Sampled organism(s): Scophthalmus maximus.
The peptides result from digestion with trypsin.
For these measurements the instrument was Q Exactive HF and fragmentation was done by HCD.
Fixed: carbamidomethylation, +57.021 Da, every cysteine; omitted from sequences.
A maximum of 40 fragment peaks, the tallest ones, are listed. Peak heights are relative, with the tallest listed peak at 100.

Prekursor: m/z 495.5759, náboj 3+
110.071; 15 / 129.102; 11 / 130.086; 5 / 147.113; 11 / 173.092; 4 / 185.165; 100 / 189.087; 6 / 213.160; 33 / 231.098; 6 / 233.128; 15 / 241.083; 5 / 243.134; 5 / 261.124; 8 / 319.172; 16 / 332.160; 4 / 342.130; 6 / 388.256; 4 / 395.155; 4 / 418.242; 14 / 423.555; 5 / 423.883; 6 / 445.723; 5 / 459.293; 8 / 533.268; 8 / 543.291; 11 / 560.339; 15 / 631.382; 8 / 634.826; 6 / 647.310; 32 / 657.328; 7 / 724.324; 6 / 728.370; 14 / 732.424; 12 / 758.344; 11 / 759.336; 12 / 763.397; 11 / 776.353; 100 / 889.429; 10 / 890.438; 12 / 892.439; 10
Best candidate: SEHEQLLHSYNK, 90%
Modifications: none
Molecular formula: C64H97N19O22
Share of listed intensity explained: 10%
Backbone bonds with an ion: 3 of 11
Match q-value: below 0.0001
Order not shown by the fragments: S1-E2, H3-L6, L7-N11
Fragment assignments:
immonium H	110.071
y(1)-18	129.102
y(1)-17	130.086
y(1)	147.113
a(2)	189.087
y(10)^2	634.826
b(6)	724.324
Probable co-eluting peptide: VIENDVSGR/2 at m/z 494.76, with b(2) 213.160, y(3) 319.172, y(4) 418.242, y(5) 533.268, y(6) 647.310, y(7) 776.353